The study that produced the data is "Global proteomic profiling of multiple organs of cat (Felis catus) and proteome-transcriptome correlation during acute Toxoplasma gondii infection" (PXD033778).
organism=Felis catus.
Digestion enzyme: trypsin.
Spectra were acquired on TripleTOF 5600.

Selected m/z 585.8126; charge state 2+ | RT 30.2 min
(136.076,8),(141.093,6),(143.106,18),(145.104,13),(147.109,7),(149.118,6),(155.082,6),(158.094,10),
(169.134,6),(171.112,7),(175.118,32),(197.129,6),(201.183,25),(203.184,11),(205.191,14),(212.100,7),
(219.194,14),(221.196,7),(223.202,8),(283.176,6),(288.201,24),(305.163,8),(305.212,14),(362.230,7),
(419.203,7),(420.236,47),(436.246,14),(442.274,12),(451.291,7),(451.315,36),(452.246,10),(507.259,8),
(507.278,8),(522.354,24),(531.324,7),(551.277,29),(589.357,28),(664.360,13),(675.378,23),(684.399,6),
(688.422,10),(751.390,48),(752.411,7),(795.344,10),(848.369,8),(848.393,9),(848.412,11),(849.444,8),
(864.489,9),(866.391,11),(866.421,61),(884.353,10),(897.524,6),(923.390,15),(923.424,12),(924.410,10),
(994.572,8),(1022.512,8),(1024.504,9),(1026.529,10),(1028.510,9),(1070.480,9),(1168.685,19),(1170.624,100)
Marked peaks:
- parent, 1170.624
- y_6, 751.390
- b_1, 420.236
- y_1, 175.118
- b_2, 551.277
- whole tag, 305.212
- b_3, 664.360
- y_1-NH3, 158.094
- y_2-NH3, 305.163
- y_4, 507.259
- b_5, 849.444
- y_3-NH3, 419.203
Putative peptide: [+304.2054]-DMLANFR, 0.98
Modified residues: an iTRAQ 8-plex tag on the N-terminus | Molecular formula: C44[13C]7H83N14[15N]O14S | Mass error: -5.4 ppm | Matched intensity: 33% | Order taken from the database: A4-N5